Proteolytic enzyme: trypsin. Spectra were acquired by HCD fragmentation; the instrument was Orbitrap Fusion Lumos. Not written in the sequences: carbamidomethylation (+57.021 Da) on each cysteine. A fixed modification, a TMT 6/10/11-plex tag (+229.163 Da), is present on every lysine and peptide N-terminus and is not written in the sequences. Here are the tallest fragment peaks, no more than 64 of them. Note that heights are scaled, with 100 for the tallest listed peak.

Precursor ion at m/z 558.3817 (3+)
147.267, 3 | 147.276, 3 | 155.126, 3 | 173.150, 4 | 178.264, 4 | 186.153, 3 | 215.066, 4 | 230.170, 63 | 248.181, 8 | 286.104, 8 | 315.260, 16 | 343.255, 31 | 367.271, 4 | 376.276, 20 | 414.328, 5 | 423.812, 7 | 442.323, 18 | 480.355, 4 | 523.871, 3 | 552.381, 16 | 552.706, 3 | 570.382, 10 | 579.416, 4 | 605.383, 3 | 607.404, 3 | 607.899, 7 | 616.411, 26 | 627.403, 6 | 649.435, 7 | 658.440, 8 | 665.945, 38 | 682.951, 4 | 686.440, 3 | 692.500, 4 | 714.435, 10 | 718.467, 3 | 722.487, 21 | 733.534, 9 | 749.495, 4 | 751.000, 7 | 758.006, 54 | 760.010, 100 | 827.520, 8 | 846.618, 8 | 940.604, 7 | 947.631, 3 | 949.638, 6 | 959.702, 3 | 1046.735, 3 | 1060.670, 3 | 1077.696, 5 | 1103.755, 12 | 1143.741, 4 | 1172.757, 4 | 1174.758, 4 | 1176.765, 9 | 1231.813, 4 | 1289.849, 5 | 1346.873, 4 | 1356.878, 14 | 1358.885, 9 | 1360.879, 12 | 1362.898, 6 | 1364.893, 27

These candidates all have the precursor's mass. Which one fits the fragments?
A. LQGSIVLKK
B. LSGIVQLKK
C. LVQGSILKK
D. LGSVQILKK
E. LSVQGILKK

C fits best. Matched b and y ions: 10 for A, 10 for B, 22 for C, 13 for D and 13 for E.

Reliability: very high, 99%
Identified fragments: 230.170 = whole tag, 315.260 = a1, 343.255 = b1, 367.271 = y2++, 376.276 = y1, 414.328 = a2, 423.812 = y3++, 442.323 = b2, 480.355 = y4++, 523.871 = y5++, 552.381 = y6++, 552.706 = parent-NH3+++, 570.382 = b3, 607.404 = y7-H2O++, 607.899 = y7-NH3++, 616.411 = y7++, 627.403 = b4, 649.435 = b8++, 665.945 = y8++, 686.440 = a5, 714.435 = b5, 733.534 = y2, 827.520 = b6, 846.618 = y3, 940.604 = b7, 959.702 = y4, 1046.735 = y5, 1103.755 = y6, 1231.813 = y7